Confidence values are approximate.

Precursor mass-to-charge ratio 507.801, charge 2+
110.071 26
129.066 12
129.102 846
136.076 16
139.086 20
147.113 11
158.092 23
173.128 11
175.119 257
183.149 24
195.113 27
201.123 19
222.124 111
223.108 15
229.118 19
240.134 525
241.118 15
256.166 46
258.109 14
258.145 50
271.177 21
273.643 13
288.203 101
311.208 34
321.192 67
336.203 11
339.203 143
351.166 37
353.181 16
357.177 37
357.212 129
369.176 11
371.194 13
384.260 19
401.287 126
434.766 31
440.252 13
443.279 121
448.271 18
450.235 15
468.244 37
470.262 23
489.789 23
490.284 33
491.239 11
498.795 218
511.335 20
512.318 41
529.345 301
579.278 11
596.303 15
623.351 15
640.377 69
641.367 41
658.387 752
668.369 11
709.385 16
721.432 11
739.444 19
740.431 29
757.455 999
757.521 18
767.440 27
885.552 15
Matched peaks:
158.09  y1-NH3
175.12  y1
201.12  internal VE-CO
229.12  internal VE
240.13  b2-H2O
241.12  b2-NH3
258.11  internal EQ
258.15  b2
271.18  y2-NH3
288.20  y2
339.20  b3-H2O
353.18  internal EQL-H2O
357.18  internal VEQ
357.21  b3
371.19  internal EQL
384.26  y3-NH3
401.29  y3
434.77  y7-NH3(2+)
443.28  y7(2+)
468.24  b4-H2O
470.26  internal VEQL
498.80  parent-H2O(2+)
511.34  y4-H2O
512.32  y4-NH3
529.35  y4
596.30  b5-H2O
640.38  y5-H2O
641.37  y5-NH3
658.39  y5
709.39  b6-H2O
739.44  y6-H2O
740.43  y6-NH3
757.46  y6
885.55  y7
Best candidate: EKVEQLIR, probability 99%
Modified residues: none
Share of listed intensity explained: 73%
Bonds covered: 7 of 7
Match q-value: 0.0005
Precursor neutral mass: 1013.587 Da
Residues the ladder does not order: none

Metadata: Proteolytic enzyme: trypsin. Run on Orbitrap Exploris 480, fragmented with HCD.